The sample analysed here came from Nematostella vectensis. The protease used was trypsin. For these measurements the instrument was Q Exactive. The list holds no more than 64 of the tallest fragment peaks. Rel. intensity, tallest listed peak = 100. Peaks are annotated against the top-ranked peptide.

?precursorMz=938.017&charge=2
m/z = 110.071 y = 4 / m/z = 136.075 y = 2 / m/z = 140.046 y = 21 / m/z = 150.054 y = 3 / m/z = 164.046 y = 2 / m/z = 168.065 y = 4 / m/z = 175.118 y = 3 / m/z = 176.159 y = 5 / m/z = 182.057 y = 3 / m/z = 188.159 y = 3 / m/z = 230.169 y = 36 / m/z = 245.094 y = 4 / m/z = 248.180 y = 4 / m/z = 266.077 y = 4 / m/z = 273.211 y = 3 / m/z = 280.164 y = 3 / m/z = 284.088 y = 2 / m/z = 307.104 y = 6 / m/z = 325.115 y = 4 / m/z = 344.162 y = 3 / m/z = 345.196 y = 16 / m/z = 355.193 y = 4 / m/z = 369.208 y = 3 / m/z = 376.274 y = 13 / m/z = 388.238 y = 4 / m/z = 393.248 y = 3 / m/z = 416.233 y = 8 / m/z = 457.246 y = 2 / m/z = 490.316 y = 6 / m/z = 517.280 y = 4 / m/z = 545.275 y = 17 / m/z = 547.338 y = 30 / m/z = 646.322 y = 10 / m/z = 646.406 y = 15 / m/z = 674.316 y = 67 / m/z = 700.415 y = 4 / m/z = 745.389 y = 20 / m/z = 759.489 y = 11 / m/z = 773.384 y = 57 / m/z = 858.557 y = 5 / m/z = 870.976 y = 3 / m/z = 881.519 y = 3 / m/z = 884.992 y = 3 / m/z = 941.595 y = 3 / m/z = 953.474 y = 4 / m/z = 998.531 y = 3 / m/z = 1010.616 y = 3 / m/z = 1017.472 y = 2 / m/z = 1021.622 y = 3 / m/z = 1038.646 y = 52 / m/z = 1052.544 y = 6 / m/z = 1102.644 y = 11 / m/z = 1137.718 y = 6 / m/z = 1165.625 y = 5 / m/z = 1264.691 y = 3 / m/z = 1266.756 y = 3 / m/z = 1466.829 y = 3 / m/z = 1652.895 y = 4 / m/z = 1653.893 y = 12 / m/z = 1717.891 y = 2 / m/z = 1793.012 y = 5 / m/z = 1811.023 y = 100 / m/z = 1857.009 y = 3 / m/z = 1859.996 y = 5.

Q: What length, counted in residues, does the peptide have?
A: The peptide is 13 residues long.

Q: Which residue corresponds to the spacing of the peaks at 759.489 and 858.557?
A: They sit 99.068 apart, and that matches valine (V) (residue mass 99.068).

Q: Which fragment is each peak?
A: 376.27: y1; 490.32: y2; 547.34: y3; 646.41: y4; 759.49: y5; 858.56: y6; 1102.64: y8; 345.20: b1; 416.23: b2; 545.28: b3; 674.32: b4; 773.38: b5; 1017.47: b7; 941.60: y7-CH4SO; 1038.65: y8-CH4SO; 1137.72: y9-CH4SO; 1266.76: y10-CH4SO; 1466.83: y12-CH4SO; 953.47: b7-CH4SO; 1052.54: b8-CH4SO; 1165.63: b9-CH4SO; 1264.69: b10-CH4SO; 388.24: a2; 517.28: a3; 646.32: a4; 745.39: a5; 245.09: internal PM[Oxidation]; 344.16: internal VPM[Oxidation]; 457.25: internal PM[Oxidation]VL; 230.17: whole tag

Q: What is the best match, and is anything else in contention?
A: [TMT6plex]-DAEEVPM[Oxidation]VLVGNK[TMT6plex]
Confidence in the match: 0.99

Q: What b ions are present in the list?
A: b1, b2, b3, b4, b5 and b7.